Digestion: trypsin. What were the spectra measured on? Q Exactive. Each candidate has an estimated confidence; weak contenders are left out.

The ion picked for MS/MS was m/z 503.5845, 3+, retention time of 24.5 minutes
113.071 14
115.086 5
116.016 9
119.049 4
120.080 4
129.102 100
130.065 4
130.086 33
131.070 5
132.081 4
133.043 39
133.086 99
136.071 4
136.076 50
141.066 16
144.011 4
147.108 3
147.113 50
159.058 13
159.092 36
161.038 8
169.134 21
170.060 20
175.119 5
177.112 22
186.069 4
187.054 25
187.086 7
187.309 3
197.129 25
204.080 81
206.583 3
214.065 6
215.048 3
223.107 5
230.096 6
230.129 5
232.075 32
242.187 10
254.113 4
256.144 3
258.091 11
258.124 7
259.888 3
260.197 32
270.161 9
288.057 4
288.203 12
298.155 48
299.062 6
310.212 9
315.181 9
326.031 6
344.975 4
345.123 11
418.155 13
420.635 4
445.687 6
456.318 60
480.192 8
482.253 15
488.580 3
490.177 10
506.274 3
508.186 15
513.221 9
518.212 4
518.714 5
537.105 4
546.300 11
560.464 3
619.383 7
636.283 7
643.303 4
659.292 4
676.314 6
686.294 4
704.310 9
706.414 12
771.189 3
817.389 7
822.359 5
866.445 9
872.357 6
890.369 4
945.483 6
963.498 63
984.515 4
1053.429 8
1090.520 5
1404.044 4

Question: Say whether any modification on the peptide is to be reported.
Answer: Yes, namely carbamidomethylation on C1 and carbamidomethylation on C6.

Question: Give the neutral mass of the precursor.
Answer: 1507.732 Da, which is the difference m/z − 1.00728 multiplied by 3.

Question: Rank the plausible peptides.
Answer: C[Carbamidomethyl]AWKPC[Carbamidomethyl]SYPVIK
Confidence: confident, 99%
Could also be: -

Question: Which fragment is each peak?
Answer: 147.113 -> y1, 260.197 -> y2, 456.318 -> y4, 619.383 -> y5, 706.414 -> y6, 866.445 -> y7, 963.498 -> y8, 482.253 -> y8++, 546.300 -> y9++, 232.075 -> b2, 418.155 -> b3, 643.303 -> b5, 890.369 -> b7, 445.687 -> b7++, 1053.429 -> b8, 129.102 -> y1-H2O, 130.086 -> y1-NH3, 242.187 -> y2-H2O, 945.483 -> y8-H2O, 214.065 -> b2-H2O, 872.357 -> b7-H2O, 518.212 -> b8-H2O++, 133.043 -> a1, 204.080 -> a2, 169.134 -> int. PV-CO, 197.129 -> int. PV, 230.096 -> int. PC[Carbamidomethyl]-CO, 230.129 -> int. AW-CO, 258.091 -> int. PC[Carbamidomethyl], 258.124 -> int. AW, 310.212 -> int. PVI, 315.181 -> int. WK, 345.123 -> int. PC[Carbamidomethyl]S, 508.186 -> int. PC[Carbamidomethyl]SY, 704.310 -> int. PC[Carbamidomethyl]SYPV, 136.076 -> imm. Y, 159.092 -> imm. W

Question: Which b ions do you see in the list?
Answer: b2, b3, b5, b7 and b8.

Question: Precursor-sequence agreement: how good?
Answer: Using the theoretical m/z of 503.5845, one obtains an error of +0.1 ppm.

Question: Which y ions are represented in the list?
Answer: y1, y2, y4, y5, y6, y7, y8 and y9.